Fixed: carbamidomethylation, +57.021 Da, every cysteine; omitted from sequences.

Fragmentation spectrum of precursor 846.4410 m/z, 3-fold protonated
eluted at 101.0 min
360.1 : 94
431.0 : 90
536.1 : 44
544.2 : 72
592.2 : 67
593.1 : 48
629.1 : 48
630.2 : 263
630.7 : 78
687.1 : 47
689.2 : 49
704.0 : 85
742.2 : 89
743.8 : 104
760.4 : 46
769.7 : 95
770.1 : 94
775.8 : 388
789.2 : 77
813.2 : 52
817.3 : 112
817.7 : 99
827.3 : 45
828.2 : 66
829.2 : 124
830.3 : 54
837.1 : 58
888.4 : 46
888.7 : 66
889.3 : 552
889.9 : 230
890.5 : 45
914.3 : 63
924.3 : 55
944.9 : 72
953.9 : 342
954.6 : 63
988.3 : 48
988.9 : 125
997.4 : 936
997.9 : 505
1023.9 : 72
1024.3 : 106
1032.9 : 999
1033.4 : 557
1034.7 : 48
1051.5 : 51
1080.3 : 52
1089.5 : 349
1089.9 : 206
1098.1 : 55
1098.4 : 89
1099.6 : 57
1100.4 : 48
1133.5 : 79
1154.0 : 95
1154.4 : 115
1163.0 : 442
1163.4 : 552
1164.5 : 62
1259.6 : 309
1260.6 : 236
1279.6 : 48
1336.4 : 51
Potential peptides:
1. VIFIASESGFNIPVEMIHYGVSK, probability 90%
Matched intensity: 57%; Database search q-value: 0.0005; Measured neutral mass: 2536.301 Da; Order taken from the database: V1-I2, S8-G9, P13-K23
Interpreted peaks:
  360.1 b3
  544.2 b5
  630.2 y11(2+)
  687.1 y12(2+)
  743.8 y13(2+)
  760.4 b7
  770.1 y21-H2O(3+) or y21-NH3(3+)
  775.8 y21(3+)
  817.3 y14(2+)
  889.3 y16(2+)
  953.9 y17(2+)
  988.9 y18-H2O(2+) or y18-NH3(2+)
  997.4 y18(2+)
  1024.3 y19-H2O(2+)
  1032.9 y19(2+)
  1051.5 b10
  1089.5 y20(2+)
  1154.4 y21-H2O(2+) or y21-NH3(2+)
  1163.4 y21(2+)
  1259.6 y11
  1260.6 y11 13C

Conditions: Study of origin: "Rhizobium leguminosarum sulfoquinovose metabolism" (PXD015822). The sample was taken from Rhizobium cf. leguminosarum. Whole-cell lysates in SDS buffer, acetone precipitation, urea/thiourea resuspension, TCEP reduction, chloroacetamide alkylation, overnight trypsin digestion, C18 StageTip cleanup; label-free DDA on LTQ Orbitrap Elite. The sample: material: whole cell lysate; treatment: sulfoquinovose. Digested with trypsin. Instrument: LTQ Orbitrap Elite, CID. Fragments were measured at unit resolution, so match them within 0.5 m/z.